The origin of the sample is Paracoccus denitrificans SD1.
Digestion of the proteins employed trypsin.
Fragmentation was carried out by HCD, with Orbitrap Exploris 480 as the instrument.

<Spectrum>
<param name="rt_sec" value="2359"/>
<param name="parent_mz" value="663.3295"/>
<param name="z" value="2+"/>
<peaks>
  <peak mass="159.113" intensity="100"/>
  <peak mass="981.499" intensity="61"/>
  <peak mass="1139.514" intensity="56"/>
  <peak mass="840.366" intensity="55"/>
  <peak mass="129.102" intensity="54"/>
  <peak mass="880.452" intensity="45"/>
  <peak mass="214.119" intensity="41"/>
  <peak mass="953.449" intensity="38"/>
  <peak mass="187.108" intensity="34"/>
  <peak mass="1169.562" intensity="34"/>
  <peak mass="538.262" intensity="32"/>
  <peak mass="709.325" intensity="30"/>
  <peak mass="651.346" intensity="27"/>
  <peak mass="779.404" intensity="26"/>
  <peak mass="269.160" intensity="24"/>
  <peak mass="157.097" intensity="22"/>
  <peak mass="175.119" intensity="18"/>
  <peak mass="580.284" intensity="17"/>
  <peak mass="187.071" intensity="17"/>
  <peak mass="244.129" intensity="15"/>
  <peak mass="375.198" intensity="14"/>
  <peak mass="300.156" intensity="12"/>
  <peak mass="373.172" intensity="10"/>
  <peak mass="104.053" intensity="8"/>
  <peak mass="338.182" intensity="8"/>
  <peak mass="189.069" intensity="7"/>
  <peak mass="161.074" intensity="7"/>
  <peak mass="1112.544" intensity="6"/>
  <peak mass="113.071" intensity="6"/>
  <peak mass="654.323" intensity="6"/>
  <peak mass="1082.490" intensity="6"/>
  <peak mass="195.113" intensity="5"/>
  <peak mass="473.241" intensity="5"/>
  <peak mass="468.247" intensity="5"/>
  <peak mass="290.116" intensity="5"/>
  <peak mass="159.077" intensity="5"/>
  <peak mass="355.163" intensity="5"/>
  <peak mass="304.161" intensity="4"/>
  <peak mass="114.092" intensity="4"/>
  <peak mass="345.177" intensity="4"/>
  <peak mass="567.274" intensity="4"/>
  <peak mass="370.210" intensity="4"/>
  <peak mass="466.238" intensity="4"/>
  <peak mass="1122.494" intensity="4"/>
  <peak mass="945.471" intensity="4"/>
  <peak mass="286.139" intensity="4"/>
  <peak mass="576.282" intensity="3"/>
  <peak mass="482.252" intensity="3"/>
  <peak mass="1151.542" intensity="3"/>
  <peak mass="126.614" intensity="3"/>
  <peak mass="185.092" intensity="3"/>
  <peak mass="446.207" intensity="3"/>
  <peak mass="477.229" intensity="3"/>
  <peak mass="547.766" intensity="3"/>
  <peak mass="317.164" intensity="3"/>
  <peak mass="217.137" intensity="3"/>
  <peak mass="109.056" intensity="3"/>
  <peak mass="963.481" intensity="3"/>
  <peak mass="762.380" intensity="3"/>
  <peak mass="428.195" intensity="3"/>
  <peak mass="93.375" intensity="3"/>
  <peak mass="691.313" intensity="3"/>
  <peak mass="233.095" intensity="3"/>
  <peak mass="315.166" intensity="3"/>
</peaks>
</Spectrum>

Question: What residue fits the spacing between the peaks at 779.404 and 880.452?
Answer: The peaks are 101.048 apart, matching threonine (T) with residue mass 101.048.

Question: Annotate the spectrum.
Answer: y1 +R (175.119), y2 +E (304.161), y3 +A (375.198), y4 +Y (538.262), y5 +I (651.346), y6 +Q (779.404), y7 +T (880.452), y8 +T (981.499), y9 +M (1112.544), y10 +G (1169.562), b2 +GV (157.097), b3 +G (214.119), b5 +MT (446.207), b11 (1151.542), y6-NH3 (762.380), y8-H2O (963.481), y8-H2O++ (482.252), y9-H2O++ (547.766), y10-H2O++ (576.282), b5-H2O (428.195), a2 (129.102), prec-H2O++ (654.323), internal GM-CO (161.074), internal GM (189.069), internal MT (233.095), internal GMT (290.116), M immonium (104.053)

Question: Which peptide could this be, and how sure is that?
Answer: GVGMTTQIYAER - confident
Likely interfering peptide: SVGELMENQYR [z=2] - b2 (187.108), b3 (244.129), y2 (338.182), b4 (373.172), y3 (466.238), y4 (580.284), y5 (709.325), y6 (840.366), y7 (953.449), y8 (1082.490), y9 (1139.514)